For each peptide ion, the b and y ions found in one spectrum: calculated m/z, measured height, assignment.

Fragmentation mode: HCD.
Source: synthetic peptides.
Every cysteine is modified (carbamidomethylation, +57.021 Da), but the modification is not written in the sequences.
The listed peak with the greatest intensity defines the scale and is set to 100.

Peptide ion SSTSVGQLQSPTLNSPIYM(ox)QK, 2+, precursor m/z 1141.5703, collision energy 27
422.207	10	y3+
585.270	23	y4+
647.299	11	b7+
760.384	28	b8+
795.407	37	y6+
882.439	39	y7+
888.442	7	b9+
960.498	7	y17++
975.474	18	b10+
996.482	30	y8+
1004.014	6	y18++
1054.538	6	y19++
1109.566	17	y9+
1210.614	6	y10+
1307.666	100	y11+
1394.698	82	y12+
1487.734	7	b15+
1522.757	32	y13+
1635.841	30	y14+
1697.870	6	b17+
1820.921	24	y16+

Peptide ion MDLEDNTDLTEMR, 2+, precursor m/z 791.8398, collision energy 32
175.119	19	y1+
247.075	100	b2+
306.159	35	y2+
360.159	30	b3+
435.202	17	y3+
489.201	6	b4+
536.250	34	y4+
604.228	4	b5+
649.334	51	y5+
764.361	39	y6+
819.319	1	b7+
865.408	37	y7+
979.451	50	y8+
1094.478	89	y9+
1223.521	56	y10+
1336.605	14	y11+
1451.632	11	y12+

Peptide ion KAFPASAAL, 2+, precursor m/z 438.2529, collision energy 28
132.102	76	y1+
200.139	2	b2+
203.139	42	y2+
274.176	1	y3+
301.668	3	b6++
337.187	3	b7++
347.208	15	b3+
372.706	1	b8++
444.261	3	b4+
515.298	8	b5+
529.298	9	y6+
602.330	25	b6+
673.367	100	b7+
744.404	68	b8+

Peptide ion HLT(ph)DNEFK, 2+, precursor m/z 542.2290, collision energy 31
147.113	55	y1+
251.150	100	b2+
294.181	62	y2+
432.164	5	b3+
537.267	21	y4+
547.191	7	b4+
652.294	13	y5+
661.234	20	b5+
790.277	43	b6+
833.308	4	y6+
937.345	6	b7+

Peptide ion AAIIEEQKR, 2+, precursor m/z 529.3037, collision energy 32
143.081	12	b2+
175.119	16	y1+
256.166	49	b3+
303.214	4	y2+
345.182	6	y5++
369.250	4	b4+
401.725	42	y6++
431.272	11	y3+
458.267	42	y7++
493.785	19	y8++
498.292	2	b5+
560.315	31	y4+
689.358	100	y5+
802.442	100	y6+
915.526	19	y7+
986.563	2	y8+

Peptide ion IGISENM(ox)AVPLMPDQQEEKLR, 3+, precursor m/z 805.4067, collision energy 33
171.113	8	b2+
175.119	19	y1+
288.203	7	y2+
371.229	4	b4+
416.298	10	y3+
465.754	5	y7++
545.341	6	y4+
571.794	46	y9++
637.314	16	y10++
674.383	10	y5+
742.382	28	y12++
791.917	5	y13++
802.442	9	y6+
832.387	10	b8+
930.500	21	y7+
931.455	15	b9+
1028.508	4	b10+
1045.527	19	y8+
1142.580	100	y9+
1273.620	13	y10+
1386.705	6	y11+
1483.757	45	y12+

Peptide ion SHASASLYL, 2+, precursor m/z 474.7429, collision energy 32
132.102	100	y1+
225.098	33	b2+
295.165	44	y2+
296.135	27	b3+
383.167	14	b4+
454.204	17	b5+
541.237	48	b6+
654.321	46	b7+
817.384	8	b8+

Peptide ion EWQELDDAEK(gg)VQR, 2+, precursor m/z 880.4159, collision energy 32
175.119	16	y1+
303.178	17	y2+
316.129	13	b2+
402.246	18	y3+
444.188	11	b3+
573.230	11	b4+
644.384	20	y4+
773.426	21	y5+
844.464	39	y6+
959.490	43	y7+
1074.517	100	y8+
1187.601	68	y9+
1316.644	51	y10+
1444.703	15	y11+